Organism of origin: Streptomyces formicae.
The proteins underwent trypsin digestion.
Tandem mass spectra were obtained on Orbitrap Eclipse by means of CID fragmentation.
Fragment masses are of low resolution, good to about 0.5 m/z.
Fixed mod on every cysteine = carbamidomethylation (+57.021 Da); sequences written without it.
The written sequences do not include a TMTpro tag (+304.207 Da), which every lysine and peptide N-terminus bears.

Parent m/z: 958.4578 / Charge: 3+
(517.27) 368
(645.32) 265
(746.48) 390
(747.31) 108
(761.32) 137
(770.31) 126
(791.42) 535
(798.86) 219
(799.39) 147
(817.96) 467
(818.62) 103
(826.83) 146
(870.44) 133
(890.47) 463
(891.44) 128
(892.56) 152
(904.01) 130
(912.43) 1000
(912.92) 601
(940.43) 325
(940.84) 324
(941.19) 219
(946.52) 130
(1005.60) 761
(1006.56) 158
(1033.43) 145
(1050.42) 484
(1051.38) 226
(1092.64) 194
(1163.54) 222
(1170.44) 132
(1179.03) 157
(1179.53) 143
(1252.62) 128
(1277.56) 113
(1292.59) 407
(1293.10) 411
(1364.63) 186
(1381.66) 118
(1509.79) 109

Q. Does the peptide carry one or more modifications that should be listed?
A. No, none.

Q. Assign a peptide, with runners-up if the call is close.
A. GTNTITLSCEQSNLCGSTGANIDR - almost certain, 99%

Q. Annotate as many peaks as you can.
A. 517.27: y4, 645.32: y6, 746.48: y7, 747.31: y7 iso1, 791.42: b5, 798.86: b12^2, 890.47: y9, 892.56: b6, 912.43: b14^2, 1005.60: b7, 1006.56: b7 iso1, 1050.42: y10, 1051.38: y10 iso1, 1092.64: b8, 1163.54: y11, 1179.03: b20^2, 1252.62: b9, 1277.56: y12, 1293.10: b22^2, 1364.63: y13, 1381.66: b10, 1509.79: b11

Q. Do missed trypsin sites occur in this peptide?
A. No missed cleavages.

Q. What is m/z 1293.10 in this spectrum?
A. That's b22^2 at m/z 1293.10, in other words the first 22 residues (GTNTITLSCEQSNLCGSTGANI), charge 2+.

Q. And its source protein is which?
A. Dimeric protein (KY5_3683c, A0A291QAI4), residues 294 to 317.